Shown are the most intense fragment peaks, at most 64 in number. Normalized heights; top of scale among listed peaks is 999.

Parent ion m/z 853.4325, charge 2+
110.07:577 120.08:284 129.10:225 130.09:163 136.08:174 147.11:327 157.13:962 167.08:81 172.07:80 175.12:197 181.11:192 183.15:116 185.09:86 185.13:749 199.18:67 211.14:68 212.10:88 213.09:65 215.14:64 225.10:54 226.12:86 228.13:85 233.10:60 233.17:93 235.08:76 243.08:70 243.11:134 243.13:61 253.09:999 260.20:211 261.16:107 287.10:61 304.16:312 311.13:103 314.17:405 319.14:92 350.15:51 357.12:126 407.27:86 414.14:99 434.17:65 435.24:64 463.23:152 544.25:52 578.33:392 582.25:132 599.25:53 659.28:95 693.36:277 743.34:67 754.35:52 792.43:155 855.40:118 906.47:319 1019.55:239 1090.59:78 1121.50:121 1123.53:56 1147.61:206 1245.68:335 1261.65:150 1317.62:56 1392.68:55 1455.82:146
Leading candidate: AIEMNGALNVDGNFIK
Estimated probability: 99%
Also possible: none close
Formula: C74H120N20O24S
Monoisotopic mass: 1704.8505 Da
Error: -0.0 ppm
Bonds covered: 13 of 15
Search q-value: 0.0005
Taxon: Spodoptera frugiperda
Peak labels: 157.13: a2, 185.13: b2, 314.17: b3, 578.33: y5, 147.11: y1, 906.47: y8, 120.08: Imm-F, 693.36: y6, 1019.55: y9, 129.10: y1-18, 260.20: y2, 1147.61: y11, 130.09: y1-17, 792.43: y7, 1261.65: y12, 243.11: int(NGA), 261.16: int(FI), 233.17: int(FI-28), 319.14: int(GNF), 407.27: y3, 228.13: int(LN), 172.07: int(NG), 1090.59: y10, 434.17: int(DGNF), 215.14: int(IE-28), 287.10: int(DGN), 243.13: int(IE), 1392.68: y13, 599.25: b6-17

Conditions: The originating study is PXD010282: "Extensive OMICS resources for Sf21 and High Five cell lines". Species listed for the study: Spodoptera frugiperda and Trichoplusia ni. The sample: strain: Sf21; material: cells; extract: tryptic peptides, high pH reversed-phase prefractionated; method: MaxQuant Andromeda peak list, HCD FTMS. Protease: trypsin. Multiply charged fragments may be listed at their singly charged m/z, since the data were charge-deconvoluted.